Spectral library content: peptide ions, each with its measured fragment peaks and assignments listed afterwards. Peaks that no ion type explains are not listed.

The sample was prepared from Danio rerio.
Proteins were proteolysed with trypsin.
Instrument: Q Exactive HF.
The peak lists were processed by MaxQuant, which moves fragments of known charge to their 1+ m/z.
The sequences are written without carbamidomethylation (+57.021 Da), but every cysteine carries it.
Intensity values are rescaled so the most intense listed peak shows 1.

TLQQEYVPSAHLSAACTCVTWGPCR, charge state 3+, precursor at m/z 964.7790
mass 201.1242, rel 0.039, annotation int. LS
mass 215.1393, rel 0.106, annotation b2
mass 242.1507, rel 0.039, annotation int. LQ
mass 257.1254, rel 0.098, annotation int. QQ
mass 343.1991, rel 0.062, annotation b3
mass 393.1917, rel 0.027, annotation int. PSAH
mass 432.2071, rel 0.040, annotation y3
mass 471.2532, rel 0.049, annotation b4
mass 489.2244, rel 0.147, annotation y4
mass 582.2805, rel 0.037, annotation b5-H2O
mass 600.3039, rel 0.049, annotation b5
mass 619.3084, rel 0.041, annotation b11-NH3++
mass 675.3024, rel 0.055, annotation y5
mass 776.3484, rel 0.156, annotation y6
mass 875.4168, rel 0.033, annotation y7
mass 1035.4578, rel 0.059, annotation y8
mass 1275.5804, rel 0.062, annotation y22++
mass 1296.5302, rel 0.135, annotation y10
mass 1367.5551, rel 0.148, annotation y11
mass 1438.5992, rel 0.151, annotation y12
mass 1525.6520, rel 0.178, annotation y13
mass 1638.7128, rel 0.128, annotation y14
mass 2030.9036, rel 1.000, annotation y18
mass 2293.0393, rel 0.193, annotation y20
mass 2533.1052, rel 0.164, annotation y22-NH3
Conf.: very strong

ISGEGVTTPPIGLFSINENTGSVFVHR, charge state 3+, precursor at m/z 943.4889
mass 201.1240, rel 0.032, annotation b2
mass 226.0825, rel 0.022, annotation int. NE-H2O
mass 240.1343, rel 0.017, annotation b3-H2O
mass 244.0934, rel 0.062, annotation int. NE
mass 312.1802, rel 0.032, annotation y2
mass 411.2394, rel 0.021, annotation y3
mass 543.2753, rel 0.025, annotation b6
mass 558.3145, rel 0.026, annotation y4
mass 727.3646, rel 0.030, annotation b8-H2O
mass 801.4300, rel 0.024, annotation y7
mass 902.4869, rel 0.032, annotation y8
mass 1016.5276, rel 0.038, annotation y9
mass 1093.0769, rel 0.041, annotation y20++
mass 1145.5649, rel 0.033, annotation y10
mass 1259.6116, rel 0.084, annotation y11
mass 1459.7050, rel 0.056, annotation y13
mass 1606.7830, rel 0.024, annotation y14
mass 1776.8870, rel 0.038, annotation y16
mass 2066.0613, rel 0.103, annotation y19-H2O
mass 2084.0940, rel 1.000, annotation y19
mass 2286.1838, rel 0.084, annotation y21
Conf.: very strong